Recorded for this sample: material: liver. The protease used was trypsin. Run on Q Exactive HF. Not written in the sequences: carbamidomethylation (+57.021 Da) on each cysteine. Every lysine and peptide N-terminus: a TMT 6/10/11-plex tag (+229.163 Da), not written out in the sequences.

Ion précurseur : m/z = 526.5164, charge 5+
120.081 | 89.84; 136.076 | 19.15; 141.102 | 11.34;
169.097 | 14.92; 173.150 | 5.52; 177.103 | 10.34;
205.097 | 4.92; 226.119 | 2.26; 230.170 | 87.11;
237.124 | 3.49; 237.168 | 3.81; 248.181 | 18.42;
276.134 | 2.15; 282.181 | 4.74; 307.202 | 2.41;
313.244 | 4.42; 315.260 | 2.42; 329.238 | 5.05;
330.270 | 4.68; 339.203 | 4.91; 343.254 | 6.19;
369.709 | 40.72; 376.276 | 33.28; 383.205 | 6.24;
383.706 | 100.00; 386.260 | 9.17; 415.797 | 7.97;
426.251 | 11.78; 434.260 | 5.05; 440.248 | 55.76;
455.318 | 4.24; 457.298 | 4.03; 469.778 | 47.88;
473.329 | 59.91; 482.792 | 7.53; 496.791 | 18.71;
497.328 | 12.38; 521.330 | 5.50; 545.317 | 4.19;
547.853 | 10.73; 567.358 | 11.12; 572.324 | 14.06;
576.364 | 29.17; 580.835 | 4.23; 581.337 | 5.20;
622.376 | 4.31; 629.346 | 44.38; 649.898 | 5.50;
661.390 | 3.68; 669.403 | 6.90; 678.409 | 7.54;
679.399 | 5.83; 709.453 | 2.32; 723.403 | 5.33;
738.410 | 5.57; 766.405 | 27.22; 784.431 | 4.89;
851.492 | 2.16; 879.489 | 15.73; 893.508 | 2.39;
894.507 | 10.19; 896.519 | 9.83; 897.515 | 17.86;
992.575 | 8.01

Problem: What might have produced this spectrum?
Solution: LNDGHLIPALGFGTYKPK
Probability correct: 99%
Not ruled out: none found

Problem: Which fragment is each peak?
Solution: y1 = 376.276, y2 = 473.329, y2++ = 237.168, y3++ = 415.797, y4++ = 497.328, y5++ = 547.853, y6++ = 576.364, y7++ = 649.898, y8++ = 678.409, b1 = 343.254, b2 = 457.298, b3 = 572.324, b4 = 629.346, b5 = 766.405, b5++ = 383.706, b6 = 879.489, b6++ = 440.248, b7 = 992.575, b7++ = 496.791, b8++ = 545.317, b9++ = 580.835, y2-H2O = 455.318, y6-H2O++ = 567.358, y8-H2O++ = 669.403, a1 = 315.260, a5 = 738.410, a6 = 851.492, int PA-CO = 141.102, int PA = 169.097, int GF-CO = 177.103, int GF = 205.097, int IPA = 282.181, int PALG = 339.203, int YK = 521.330, int TYK = 622.376, int GTYK = 679.399, imm. F = 120.081, imm. Y = 136.076, cleaved tag = 230.170, b9++ M+1 = 581.337

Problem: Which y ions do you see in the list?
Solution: y1, y2, y3, y4, y5, y6, y7 and y8.

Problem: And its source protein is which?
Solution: Aldo-keto reductase family 1 member C13 (Akr1c13, Q8VC28), residues 10 to 27 (not unique: other genes encoding it, 1).